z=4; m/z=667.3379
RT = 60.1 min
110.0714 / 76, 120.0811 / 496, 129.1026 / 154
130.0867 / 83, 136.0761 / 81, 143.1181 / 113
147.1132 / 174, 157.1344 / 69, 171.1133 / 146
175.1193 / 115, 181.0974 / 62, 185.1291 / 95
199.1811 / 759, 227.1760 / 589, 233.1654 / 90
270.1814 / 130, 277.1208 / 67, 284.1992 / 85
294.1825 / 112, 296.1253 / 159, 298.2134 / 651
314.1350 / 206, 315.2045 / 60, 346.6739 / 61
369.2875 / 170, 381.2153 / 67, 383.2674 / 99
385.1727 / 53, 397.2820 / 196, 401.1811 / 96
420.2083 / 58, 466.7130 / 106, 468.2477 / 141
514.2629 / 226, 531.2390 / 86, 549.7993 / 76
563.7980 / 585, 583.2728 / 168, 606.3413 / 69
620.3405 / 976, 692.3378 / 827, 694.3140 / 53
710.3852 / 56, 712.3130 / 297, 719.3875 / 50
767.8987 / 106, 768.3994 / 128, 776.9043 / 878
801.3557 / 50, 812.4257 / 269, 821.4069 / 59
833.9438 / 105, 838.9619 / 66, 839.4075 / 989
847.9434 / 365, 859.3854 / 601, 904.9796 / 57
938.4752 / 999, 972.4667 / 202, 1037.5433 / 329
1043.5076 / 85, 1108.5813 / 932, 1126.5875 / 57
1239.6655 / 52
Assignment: ERRDEDLLVLPTDAALFEDSSFK
Certainty: 99%
Formula: C117H184N30O41; Mass error: -0.4 ppm; Matched intensity: 53%; Bond coverage: 15 of 22; Neutral mass: 2665.322 Da
Peaks accounted for:
b10^2: 620.34
b9-18: 1108.58
b13^2: 776.90
y7: 859.39
b9^2: 563.80
Imm-F: 120.08
b15^2: 847.94
y6: 712.31
b14^2: 812.43
b8^2: 514.26
int. PTD: 314.14
y8: 972.47
y1: 147.11
y5: 583.27
int. PTD-18: 296.13
y1-18: 129.10
y4: 468.25
b13-17^2: 768.40
y2: 294.18
b13-18^2: 767.90
b6^2: 401.18
int. AL: 185.13
y9: 1043.51
y1-17: 130.09
int. AL-28: 157.13
y3: 381.22
int. FE: 277.12
b9: 1126.59
b12-18^2: 710.39
int. PTDA: 385.17
y6-18: 694.31
b10: 1239.67
b6: 801.36
b12^2: 719.39
Probable co-eluting peptide: LIAVVFPSFGER, 2+, precursor 667.88. Ions: y1 175.12, b2 227.18, b3 298.21, b4 397.28, y6 692.34, y7 839.41, y8 938.48, y9 1037.54

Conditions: The enzyme used for digestion was trypsin. Spectra were acquired by HCD fragmentation.